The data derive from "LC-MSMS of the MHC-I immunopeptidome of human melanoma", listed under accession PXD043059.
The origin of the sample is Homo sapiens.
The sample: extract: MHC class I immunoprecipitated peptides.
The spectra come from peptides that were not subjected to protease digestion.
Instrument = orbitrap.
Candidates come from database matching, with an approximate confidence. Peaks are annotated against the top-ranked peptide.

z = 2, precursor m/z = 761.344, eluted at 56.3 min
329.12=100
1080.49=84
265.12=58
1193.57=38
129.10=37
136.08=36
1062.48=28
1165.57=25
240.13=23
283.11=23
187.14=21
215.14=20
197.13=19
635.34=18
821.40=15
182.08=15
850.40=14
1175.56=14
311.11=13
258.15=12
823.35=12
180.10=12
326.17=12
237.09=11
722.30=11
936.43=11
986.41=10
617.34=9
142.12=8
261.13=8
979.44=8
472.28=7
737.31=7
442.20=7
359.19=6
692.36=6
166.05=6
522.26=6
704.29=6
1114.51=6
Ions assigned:
| m/z | ion |
|---|---|
| 182.08 | y1 +Y |
| 329.12 | y2 +M[+15.9949] |
| 442.20 | y3 +L |
| 215.14 | b2 +LT |
| 472.28 | b4 +EK |
| 635.34 | b5 +Y |
| 692.36 | b6 +G |
| 821.40 | b7 +E |
| 936.43 | b8 +D |
| 1080.49 | b10 +SG |
| 1193.57 | b11 +L |
| 265.12 | y2-CH4SO |
| 311.11 | y2-H2O |
| 522.26 | y5-CH4SO |
| 823.35 | y8-CH4SO |
| 986.41 | y9-CH4SO |
| 1114.51 | y10-CH4SO |
| 197.13 | b2-H2O |
| 326.17 | b3-H2O |
| 1062.48 | b10-H2O |
| 1175.56 | b11-H2O |
| 187.14 | a2 |
| 240.13 | EK-H2O internal |
| 258.15 | EK internal |
| 261.13 | LM[+15.9949] internal |
| 359.19 | TEK internal |
| 136.08 | immonium Y |
Candidate peptides:
1. LTEKYGEDSGLM[+15.9949]Y (confident, 99%)
Modifications: oxidation on M12
Molecular formula: C66H100N14O25S
Explained intensity: 77%
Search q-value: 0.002
From protein: Histidine--tRNA ligase, mitochondrial (HARS2, P49590)
Residues: 104-116
Observed mass: 1520.673 Da
Order not shown by the fragments: L1-T2, E3-K4, S9-G10